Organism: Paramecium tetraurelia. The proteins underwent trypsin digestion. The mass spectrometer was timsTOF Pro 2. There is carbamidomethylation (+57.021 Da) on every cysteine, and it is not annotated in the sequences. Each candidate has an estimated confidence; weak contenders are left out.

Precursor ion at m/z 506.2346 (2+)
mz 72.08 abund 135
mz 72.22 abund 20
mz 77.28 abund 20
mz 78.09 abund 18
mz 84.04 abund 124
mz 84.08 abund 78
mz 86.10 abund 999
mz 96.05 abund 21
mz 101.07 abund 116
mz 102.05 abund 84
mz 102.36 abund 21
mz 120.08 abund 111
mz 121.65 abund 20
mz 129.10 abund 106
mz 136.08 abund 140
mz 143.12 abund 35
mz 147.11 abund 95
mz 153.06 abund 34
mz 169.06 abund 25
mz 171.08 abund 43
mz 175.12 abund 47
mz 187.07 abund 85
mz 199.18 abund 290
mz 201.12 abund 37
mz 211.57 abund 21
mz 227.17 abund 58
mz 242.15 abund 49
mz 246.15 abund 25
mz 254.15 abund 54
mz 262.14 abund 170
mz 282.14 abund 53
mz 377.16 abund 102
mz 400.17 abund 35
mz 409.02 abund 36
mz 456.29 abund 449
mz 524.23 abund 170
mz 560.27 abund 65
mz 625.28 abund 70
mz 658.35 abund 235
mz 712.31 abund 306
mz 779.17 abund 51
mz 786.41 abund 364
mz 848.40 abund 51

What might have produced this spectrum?
EGLSTFDDK
Confidence: 0.99
Also possible: none found

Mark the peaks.
Imm-E-H2O = 84.04; Imm-K-NH3 = 84.08; Imm-L/I = 86.10; a1 = 102.05; Imm-F = 120.08; y1-H2O = 129.10; y1 = 147.11; b2-H2O = 169.06; b2 = 187.07; int LS = 201.12; y2 = 262.14; b3-H2O = 282.14; y3 = 377.16; y4 = 524.23; y5 = 625.28; y6 = 712.31

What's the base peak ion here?
m/z 86.10 corresponds to Imm-L/I, i.e. the immonium ion of leucine or isoleucine.

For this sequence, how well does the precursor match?
The calculated m/z equals 506.2351; accordingly, the error equals -1.0 ppm.

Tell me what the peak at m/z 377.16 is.
m/z 377.16 is labelled y3, which refers to the last 3 residues (DDK), charge 1+.